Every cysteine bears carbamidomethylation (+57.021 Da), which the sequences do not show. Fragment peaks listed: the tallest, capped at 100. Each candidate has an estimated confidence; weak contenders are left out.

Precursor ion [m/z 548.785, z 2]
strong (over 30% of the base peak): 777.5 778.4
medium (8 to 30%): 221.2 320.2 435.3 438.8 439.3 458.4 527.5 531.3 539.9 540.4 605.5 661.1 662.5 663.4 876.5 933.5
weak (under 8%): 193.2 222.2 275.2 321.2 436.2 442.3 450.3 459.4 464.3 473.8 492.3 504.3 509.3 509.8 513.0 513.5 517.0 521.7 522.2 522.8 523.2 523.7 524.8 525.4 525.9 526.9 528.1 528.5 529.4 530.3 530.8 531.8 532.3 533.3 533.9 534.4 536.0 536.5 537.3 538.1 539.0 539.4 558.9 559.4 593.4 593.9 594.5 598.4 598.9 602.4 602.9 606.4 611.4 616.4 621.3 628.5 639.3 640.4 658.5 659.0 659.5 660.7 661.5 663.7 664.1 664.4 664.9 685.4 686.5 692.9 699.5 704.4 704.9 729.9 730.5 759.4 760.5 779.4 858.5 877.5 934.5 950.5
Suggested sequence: YGVN[Deamidated]GFPTLK [0.99]
Monoisotopic mass: 1095.5601 Da; Matched intensity: 57%; Backbone bonds with an ion: 7 of 9; Measured neutral mass: 1095.555 Da; Residues whose order the peaks leave open: P7-L9
Fragment ions: 777.5 y7; 778.4 y7 isotope; 662.5 y6; 435.3 b4; 221.2 b2; 458.4 y4; 876.5 y8; 438.8 y8^2+; 539.9 precursor-H2O^2+; 933.5 y9; 663.4 y6 isotope; 320.2 b3; 605.5 y5; 877.5 y8 isotope; 934.5 y9 isotope; 639.3 b6; 492.3 b5; 436.2 b4 isotope; 459.4 y4 isotope; 759.4 y7-H2O; 621.3 b6-H2O; 193.2 a2; 950.5 b9; 858.5 y8-H2O

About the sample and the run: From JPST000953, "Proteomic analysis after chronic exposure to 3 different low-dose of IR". The proteins had been digested by trypsin. Fragment tolerance: 0.5 m/z.